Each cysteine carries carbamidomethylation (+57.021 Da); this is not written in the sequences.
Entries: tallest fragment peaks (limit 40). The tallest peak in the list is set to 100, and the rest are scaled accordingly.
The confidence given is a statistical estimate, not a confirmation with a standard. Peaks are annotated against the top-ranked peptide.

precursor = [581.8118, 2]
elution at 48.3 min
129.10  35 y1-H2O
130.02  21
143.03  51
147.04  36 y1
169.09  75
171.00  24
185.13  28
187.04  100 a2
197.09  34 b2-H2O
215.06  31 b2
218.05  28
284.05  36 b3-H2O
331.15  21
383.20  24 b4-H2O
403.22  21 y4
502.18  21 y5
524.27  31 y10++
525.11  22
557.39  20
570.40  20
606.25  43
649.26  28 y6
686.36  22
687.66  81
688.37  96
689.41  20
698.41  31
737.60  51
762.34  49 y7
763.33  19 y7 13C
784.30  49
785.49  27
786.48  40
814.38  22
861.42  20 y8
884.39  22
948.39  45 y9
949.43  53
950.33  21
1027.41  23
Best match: DVSVIM(ox)VAQGK
ID confidence: near certain
Error: +2.3 ppm; Intensity explained: 37%; Cleavages seen: 8 of 10; Observed mass: 1161.609 Da; Residues the ladder does not order: A8-G10

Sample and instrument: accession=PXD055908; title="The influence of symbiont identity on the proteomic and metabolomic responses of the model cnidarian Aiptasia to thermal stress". This sample is of Exaiptasia diaphana origin. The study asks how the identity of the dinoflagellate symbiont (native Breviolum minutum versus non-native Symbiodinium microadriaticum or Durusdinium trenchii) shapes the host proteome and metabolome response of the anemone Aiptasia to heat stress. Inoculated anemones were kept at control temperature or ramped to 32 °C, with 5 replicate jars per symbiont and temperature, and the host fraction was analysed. The sample: material: host tissue fraction (symbionts removed). Protease used: trypsin. Instrument = Orbitrap Fusion Lumos; fragmentation = HCD. Fragment tolerance: 0.5 m/z.